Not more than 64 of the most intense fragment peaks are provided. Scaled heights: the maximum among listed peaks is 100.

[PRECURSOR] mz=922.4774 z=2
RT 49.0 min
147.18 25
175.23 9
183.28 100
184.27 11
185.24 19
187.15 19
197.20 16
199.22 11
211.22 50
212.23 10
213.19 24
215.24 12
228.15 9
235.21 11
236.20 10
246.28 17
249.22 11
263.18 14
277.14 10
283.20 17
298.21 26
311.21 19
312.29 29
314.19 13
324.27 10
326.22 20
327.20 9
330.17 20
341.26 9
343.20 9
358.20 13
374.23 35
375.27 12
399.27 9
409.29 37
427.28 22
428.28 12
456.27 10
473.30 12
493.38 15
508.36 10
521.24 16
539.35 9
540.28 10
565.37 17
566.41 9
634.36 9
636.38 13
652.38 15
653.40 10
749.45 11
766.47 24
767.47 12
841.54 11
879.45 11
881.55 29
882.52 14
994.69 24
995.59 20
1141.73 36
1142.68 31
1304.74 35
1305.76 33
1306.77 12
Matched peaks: y1+ +K at 147.18, y2+ +V at 246.28, y3+ +Y at 409.29, y4+ +V at 508.36, y5+ +G at 565.37, y6+ +S at 652.38, y7+ +N at 766.47, y8+ +D at 881.55, y9+ +L at 994.69, y10+ +F at 1141.73, y11+ +Y at 1304.74, b2+ +IT at 215.24, b3+ +D at 330.17, b4+ +P at 427.28, b5+ +I at 540.28, y2-H2O+ at 228.15, y7-NH3+ at 749.45, b2-H2O+ at 197.20, b3-H2O+ at 312.29, a2+ at 187.15, a4+ at 399.27, y7+ M+1 at 767.47, y8+ M+1 at 882.52, y10+ M+1 at 1142.68, y11+ M+1 at 1305.76
Likeliest peptide: ITDPIYFLDNSGVYVK
Certainty: 99%
Next best: nothing close
Mods: none
Monoisotopic mass: 1842.9404 Da
Bonds covered: 14 of 15
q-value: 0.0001
From protein: Very long-chain fatty acid transport protein (408920, A0A7M7GV61)
Species: Apis mellifera

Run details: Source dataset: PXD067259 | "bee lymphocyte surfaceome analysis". Sample species: Apis mellifera. Sample conditions: material: hemocytes; extract: cell-surface tryptic shaving peptides. For digestion, trypsin was used. The spectra come from Orbitrap Exploris 240, and fragmentation was by HCD. Low-resolution MS/MS; allow 0.5 m/z on fragment masses.